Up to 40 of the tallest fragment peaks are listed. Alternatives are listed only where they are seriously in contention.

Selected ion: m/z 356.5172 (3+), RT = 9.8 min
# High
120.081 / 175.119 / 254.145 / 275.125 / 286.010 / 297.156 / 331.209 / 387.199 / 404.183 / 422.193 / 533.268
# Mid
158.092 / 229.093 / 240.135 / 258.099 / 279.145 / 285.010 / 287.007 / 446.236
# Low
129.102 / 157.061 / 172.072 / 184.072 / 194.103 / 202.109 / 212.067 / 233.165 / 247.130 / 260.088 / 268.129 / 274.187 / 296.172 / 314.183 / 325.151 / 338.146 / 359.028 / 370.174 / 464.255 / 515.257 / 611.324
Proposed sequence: HHFISDGVR (99%)
PTMs: none
Formula: C47H70N16O13
Precursor mass error: -1.0 ppm
Explained intensity: 56%
Cleavages seen: 7 of 8
From protein: Complement C3 (C3, P01024)
Residues: 918-926
Taxon: Homo sapiens
Precursor neutral mass: 1066.530 Da
Order not fixed by the main ion series: none
What each peak is: imm F = 120.081 | y1-NH3 = 158.092 | y1 = 175.119 | a2 = 247.130 | internal SDG = 260.088 | y2 = 274.187 | b2 = 275.125 | y3-NH3 = 314.183 | y3 = 331.209 | b3-H2O = 404.183 | b3 = 422.193 | y4 = 446.236 | y5-H2O = 515.257 | y5 = 533.268

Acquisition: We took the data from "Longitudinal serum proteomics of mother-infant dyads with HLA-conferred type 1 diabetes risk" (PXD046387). Sample origin: Homo sapiens. Enzyme used for proteolysis: trypsin. Run on Q Exactive HF, fragmented with HCD.